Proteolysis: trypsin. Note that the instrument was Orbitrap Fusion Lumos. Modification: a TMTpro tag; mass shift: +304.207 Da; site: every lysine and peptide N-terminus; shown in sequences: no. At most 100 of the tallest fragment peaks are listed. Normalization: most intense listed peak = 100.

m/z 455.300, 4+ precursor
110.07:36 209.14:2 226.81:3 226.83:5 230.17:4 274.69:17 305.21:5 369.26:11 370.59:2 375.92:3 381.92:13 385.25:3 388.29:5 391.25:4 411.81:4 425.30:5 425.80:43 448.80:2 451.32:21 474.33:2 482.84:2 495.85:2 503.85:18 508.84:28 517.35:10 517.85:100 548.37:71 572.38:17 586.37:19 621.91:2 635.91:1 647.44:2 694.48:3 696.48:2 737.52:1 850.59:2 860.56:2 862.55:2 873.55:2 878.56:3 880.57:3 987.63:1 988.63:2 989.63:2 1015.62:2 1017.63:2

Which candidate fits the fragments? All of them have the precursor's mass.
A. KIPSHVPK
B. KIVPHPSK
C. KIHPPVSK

A, KIPSHVPK. Match counts for b and y ions: 13 for A, 5 for B and 5 for C.

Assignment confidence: 0.99
Fragment annotation:
  110.07 imm(H)
  274.69 y2^2
  305.21 tag ion
  369.26 b1^2
  391.25 b5^3
  425.80 b2^2
  451.32 y1
  474.33 b3^2
  508.84 b4-18^2
  517.85 b4^2
  548.37 y2
  586.37 b5^2
  635.91 b6^2
  647.44 y3
  737.52 b1
  850.59 b2